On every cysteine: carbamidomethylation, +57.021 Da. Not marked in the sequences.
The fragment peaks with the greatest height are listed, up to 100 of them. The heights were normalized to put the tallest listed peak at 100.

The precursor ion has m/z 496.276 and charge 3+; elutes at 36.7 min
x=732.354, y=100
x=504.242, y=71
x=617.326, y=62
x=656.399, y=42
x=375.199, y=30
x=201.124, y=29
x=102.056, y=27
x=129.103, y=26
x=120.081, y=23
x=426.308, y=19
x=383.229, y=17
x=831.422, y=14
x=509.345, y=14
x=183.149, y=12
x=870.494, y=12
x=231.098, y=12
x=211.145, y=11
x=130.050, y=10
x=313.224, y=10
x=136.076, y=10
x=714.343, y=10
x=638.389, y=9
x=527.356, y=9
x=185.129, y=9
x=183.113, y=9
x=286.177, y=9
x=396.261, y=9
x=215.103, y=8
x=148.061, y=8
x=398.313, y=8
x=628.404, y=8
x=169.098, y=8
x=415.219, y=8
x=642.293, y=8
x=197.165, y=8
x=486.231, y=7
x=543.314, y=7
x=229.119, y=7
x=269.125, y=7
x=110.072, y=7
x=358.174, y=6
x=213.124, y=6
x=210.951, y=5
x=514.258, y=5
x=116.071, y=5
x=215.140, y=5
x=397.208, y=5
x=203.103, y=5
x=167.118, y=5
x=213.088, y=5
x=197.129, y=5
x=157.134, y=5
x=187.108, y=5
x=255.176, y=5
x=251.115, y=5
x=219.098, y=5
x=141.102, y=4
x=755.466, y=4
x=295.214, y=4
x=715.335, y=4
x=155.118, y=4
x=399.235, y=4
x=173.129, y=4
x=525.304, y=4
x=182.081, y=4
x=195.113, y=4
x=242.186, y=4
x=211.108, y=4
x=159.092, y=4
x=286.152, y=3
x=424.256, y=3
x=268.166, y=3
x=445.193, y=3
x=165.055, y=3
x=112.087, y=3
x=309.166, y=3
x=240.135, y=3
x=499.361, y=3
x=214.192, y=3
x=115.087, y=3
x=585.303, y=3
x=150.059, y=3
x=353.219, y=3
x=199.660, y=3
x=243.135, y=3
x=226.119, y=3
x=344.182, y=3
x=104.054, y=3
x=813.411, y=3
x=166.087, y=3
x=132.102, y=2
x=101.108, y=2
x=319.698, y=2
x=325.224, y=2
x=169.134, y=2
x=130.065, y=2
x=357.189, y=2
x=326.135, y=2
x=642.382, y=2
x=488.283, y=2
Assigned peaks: 101.11 = a1, 102.06 = immonium E, 112.09 = immonium R-NH3, 130.05 = y1-H2O, 148.06 = y1, 157.13 = int. LA-CO, 185.13 = int. LA, 187.11 = int. VD-CO, 197.13 = int. IT-H2O, 201.12 = int. EV-CO, 203.10 = int. TE-CO, 211.11 = int. EV-H2O, 213.09 = int. TE-H2O, 214.19 = a2, 215.10 = int. VD, 215.14 = int. IT, 219.10 = y2, 229.12 = int. EV, 231.10 = int. TE, 242.19 = b2, 243.14 = int. LE, 255.18 = b5-H2O^2, 268.17 = int. AIT-H2O, 286.15 = int. ER, 286.18 = int. AIT, 295.21 = b3-H2O, 309.17 = y5^2, 313.22 = b3, 319.70 = b6-H2O^2, 344.18 = int. ITE, 357.19 = y3-H2O, 358.17 = y3-NH3, 375.20 = y3, 398.31 = a4, 399.24 = int. LER, 415.22 = int. AITE, 426.31 = b4, 445.19 = int. TEVD, 486.23 = y4-H2O, 499.36 = a5, 504.24 = y4, 509.35 = b5-H2O, 527.36 = b5, 617.33 = y5, 628.40 = a6, 638.39 = b6-H2O, 656.40 = b6, 714.34 = y6-H2O, 732.35 = y6, 755.47 = b7, 813.41 = y7-H2O, 831.42 = y7, 870.49 = b8
Hits:
1) KLAITEVDLERAE	99%
Modified residues: none
Share of listed intensity explained: 70%
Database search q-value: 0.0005
Observed mass: 1485.806 Da
Termini: one end was not made by the enzyme

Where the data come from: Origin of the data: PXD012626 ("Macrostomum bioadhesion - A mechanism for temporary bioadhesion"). Sample source (organism): Macrostomum lignano. Conditions of this sample: strain: DV1; material: tail tissue; extract: deglycosylated. Digestion was done with Lys-N. Precursors were fragmented using HCD; instrument: Q Exactive.